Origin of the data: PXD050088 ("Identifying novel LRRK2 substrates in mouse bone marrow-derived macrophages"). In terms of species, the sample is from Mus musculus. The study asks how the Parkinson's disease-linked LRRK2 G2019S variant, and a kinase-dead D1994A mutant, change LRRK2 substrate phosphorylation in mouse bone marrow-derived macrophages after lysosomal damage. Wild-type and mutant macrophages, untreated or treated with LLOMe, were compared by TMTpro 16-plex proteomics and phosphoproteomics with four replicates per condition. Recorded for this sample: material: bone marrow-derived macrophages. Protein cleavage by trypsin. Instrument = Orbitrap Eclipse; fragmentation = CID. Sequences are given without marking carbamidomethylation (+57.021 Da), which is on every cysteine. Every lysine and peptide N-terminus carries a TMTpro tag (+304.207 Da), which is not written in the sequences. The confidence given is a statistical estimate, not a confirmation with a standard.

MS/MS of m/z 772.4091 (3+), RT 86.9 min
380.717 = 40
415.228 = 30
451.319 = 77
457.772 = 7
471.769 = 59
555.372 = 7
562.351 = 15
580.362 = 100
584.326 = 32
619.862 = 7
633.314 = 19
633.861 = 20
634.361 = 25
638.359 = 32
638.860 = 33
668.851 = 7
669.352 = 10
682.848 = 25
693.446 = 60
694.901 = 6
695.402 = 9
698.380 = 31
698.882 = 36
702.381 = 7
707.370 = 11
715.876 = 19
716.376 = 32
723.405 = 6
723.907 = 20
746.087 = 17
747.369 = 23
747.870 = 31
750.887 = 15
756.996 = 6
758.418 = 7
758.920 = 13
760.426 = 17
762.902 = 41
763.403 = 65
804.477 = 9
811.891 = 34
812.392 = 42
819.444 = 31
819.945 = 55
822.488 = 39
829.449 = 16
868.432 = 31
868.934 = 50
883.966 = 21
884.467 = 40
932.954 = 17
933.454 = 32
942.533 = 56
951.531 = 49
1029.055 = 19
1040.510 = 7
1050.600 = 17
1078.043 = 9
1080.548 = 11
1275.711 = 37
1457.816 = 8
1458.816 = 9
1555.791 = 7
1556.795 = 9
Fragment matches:
mz,ion
451.319,y1
580.362,y2
693.446,y3
822.488,y4
951.531,y5
1050.600,y6
1275.711,y8
638.359,y8²⁺
694.901,y9²⁺
1555.791,y10
760.426,b4
380.717,b4²⁺
1040.510,b6
633.314,b8²⁺
682.848,b9²⁺
747.369,b10²⁺
811.891,b11²⁺
868.432,b12²⁺
932.954,b13²⁺
562.351,y2-H2O
804.477,y4-H2O
1457.816,y10-H3PO4
829.449,b5-H3PO4
415.228,b5-H3PO4²⁺
942.533,b6-H3PO4
471.769,b6-H3PO4²⁺
584.326,b8-H3PO4²⁺
633.861,b9-H3PO4²⁺
698.380,b10-H3PO4²⁺
762.902,b11-H3PO4²⁺
819.444,b12-H3PO4²⁺
883.966,b13-H3PO4²⁺
634.361,b9-H3PO4²⁺ isotope
638.860,y8²⁺ isotope
695.402,y9²⁺ isotope
698.882,b10-H3PO4²⁺ isotope
747.870,b10²⁺ isotope
763.403,b11-H3PO4²⁺ isotope
812.392,b11²⁺ isotope
819.945,b12-H3PO4²⁺ isotope
868.934,b12²⁺ isotope
884.467,b13-H3PO4²⁺ isotope
933.454,b13²⁺ isotope
1458.816,y10-H3PO4 isotope
1556.795,y10 isotope
ID: PRSDS[+79.9663]LPQVEELEK - 0.99
Calculated monoisotopic mass: 2314.2067 Da | Explained intensity: 86% | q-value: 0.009 | Neutral mass: 2314.205 Da